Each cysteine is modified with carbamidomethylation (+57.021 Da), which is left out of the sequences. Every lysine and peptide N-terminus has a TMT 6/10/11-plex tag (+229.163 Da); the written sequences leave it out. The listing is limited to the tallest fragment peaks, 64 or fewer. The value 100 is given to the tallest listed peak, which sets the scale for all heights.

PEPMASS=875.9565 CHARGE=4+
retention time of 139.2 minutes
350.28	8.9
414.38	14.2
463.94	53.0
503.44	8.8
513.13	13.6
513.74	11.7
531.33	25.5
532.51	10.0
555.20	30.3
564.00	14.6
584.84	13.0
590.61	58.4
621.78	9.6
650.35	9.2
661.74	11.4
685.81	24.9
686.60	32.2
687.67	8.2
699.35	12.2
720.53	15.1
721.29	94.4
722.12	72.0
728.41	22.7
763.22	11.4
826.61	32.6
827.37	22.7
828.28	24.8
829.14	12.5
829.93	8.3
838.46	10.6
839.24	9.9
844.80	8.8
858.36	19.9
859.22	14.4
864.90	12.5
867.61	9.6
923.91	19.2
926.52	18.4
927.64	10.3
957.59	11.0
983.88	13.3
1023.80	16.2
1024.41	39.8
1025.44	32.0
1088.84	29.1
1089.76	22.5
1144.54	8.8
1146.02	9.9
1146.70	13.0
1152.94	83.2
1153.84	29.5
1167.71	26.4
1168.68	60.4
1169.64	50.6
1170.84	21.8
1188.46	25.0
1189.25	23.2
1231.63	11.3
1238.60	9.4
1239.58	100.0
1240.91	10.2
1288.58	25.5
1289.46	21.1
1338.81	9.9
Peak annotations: 1024.41 y17++ | 1088.84 y18++ +E | 1188.46 y20++ +AQ | 1238.60 y21++ +T | 1288.58 y22++ +V | 531.33 b3+ +MVA | 699.35 b5+ +PA | 926.52 b7+ +QV | 463.94 b7++ | 1152.94 b19++ or y19++ | 532.51 b3+ 13C | 927.64 b7+ 13C
Leading candidate: MVAPAQVVTAQEDSVAEYWVVERPQEALR
Probability correct: 90%
Modifications: only the fixed ones | Molecular formula: C152[13C]4H247N40[15N]O48S | Calculated monoisotopic mass: 3499.7972 Da | Precursor error: -0.1 ppm | Cleavages seen: 7 of 28 | Protein: Inositol 1 (PAPYR_211, A0ABQ8UZI5) | Protein positions: 606-634 | Taxon: Paratrimastix pyriformis

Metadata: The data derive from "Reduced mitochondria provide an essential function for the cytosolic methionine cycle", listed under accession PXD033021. Sample origin: Paratrimastix pyriformis. Protease: trypsin. Note that the data were acquired on Orbitrap Fusion with CID fragmentation. The fragment scans are low resolution (about ±0.5 m/z).